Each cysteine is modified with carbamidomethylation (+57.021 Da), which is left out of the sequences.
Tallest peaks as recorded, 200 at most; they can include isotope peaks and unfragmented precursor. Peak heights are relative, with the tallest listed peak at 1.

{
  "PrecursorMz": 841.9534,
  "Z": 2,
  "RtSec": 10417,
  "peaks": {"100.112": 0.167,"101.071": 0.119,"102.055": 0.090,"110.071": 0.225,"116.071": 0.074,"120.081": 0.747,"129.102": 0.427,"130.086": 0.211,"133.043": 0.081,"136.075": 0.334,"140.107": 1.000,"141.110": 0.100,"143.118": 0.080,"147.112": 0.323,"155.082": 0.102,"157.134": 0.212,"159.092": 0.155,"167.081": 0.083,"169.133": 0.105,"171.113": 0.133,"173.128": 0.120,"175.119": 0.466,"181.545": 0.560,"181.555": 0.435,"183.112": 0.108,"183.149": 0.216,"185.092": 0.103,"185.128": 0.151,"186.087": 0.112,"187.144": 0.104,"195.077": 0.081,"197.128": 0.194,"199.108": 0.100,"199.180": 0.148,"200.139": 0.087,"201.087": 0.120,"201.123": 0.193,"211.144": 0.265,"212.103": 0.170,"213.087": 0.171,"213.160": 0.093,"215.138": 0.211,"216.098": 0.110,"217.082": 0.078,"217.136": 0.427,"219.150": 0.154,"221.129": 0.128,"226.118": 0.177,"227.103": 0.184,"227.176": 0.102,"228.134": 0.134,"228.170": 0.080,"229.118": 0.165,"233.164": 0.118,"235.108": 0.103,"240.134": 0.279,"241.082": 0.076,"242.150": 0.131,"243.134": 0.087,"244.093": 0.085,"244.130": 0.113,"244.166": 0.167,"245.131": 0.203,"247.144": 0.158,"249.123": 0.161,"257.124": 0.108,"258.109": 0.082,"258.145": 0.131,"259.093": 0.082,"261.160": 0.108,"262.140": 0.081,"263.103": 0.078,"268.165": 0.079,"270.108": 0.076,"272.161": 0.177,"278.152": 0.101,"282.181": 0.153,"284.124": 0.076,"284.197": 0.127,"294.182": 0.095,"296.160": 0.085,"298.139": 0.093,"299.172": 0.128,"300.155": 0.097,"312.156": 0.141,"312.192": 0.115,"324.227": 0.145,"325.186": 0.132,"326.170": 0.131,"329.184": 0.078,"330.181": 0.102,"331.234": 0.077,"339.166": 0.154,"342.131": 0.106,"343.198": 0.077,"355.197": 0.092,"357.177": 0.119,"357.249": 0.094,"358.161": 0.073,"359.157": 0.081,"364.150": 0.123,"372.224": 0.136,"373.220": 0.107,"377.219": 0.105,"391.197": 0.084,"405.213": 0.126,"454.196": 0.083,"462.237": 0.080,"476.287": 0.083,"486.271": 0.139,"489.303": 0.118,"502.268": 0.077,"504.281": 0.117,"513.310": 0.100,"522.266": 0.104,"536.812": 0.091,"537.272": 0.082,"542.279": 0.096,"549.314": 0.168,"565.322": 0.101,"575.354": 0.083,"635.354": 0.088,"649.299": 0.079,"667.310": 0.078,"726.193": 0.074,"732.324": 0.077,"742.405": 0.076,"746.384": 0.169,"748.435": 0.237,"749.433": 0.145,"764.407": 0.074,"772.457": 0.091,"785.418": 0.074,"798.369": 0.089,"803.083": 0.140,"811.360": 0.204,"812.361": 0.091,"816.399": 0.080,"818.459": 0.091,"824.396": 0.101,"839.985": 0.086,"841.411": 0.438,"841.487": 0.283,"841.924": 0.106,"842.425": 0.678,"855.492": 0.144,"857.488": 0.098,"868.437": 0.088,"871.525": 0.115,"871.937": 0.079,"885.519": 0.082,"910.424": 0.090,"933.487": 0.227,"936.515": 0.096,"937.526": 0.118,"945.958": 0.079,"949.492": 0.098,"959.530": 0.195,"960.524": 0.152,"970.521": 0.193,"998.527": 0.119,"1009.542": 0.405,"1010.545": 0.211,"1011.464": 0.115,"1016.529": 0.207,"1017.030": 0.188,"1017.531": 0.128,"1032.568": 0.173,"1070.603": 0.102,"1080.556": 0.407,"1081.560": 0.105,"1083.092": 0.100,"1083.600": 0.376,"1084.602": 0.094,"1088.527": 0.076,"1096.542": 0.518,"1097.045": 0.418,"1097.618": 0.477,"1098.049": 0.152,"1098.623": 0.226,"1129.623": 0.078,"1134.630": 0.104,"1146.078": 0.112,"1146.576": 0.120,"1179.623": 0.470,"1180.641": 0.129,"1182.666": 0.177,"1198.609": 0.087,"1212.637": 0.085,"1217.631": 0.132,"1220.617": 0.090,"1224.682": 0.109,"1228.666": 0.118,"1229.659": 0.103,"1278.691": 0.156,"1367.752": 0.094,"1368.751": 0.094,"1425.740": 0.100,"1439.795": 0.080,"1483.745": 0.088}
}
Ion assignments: 147.112 = y1+ | 331.234 = y2+ | 489.303 = y4+ | 818.459 = y7+ | 933.487 = y8+ | 1080.556 = y9+ | 1179.623 = y10+ | 1278.691 = y11+ | 258.145 = b3+ | 405.213 = b4+ | 504.281 = b5+ | 129.102 = y1-H2O+ | 130.086 = y1-NH3+ | 240.134 = b3-H2O+ | 486.271 = b5-H2O+ | 377.219 = a4+ | 476.287 = a5+ | 102.055 = imm E | 120.081 = imm F | 1081.560 = y9+ 13C
Top hit: GSIFVVFDSIESAK[Propionyl]K - good, 90%
Calculated monoisotopic mass: 1681.8927 Da
Backbone bonds with an ion: 9 of 14
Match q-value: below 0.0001
Species: Homo sapiens
Measured neutral mass: 1681.892 Da
Residues whose order the peaks leave open: G1-I3, S9-E11, S12-A13

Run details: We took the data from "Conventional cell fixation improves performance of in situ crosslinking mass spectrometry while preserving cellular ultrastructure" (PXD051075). The study's record names Escherichia coli and Homo sapiens. Conditions of this sample: strain: A549; material: cells; treatment: 4% formaldehyde fixation; dose: 1 mM labeling reagent; time: 30 min labeling; medium: Ham's F-12K with 10% FBS. The protein sample was treated with trypsin for digestion. Instrument: Orbitrap Eclipse, HCD.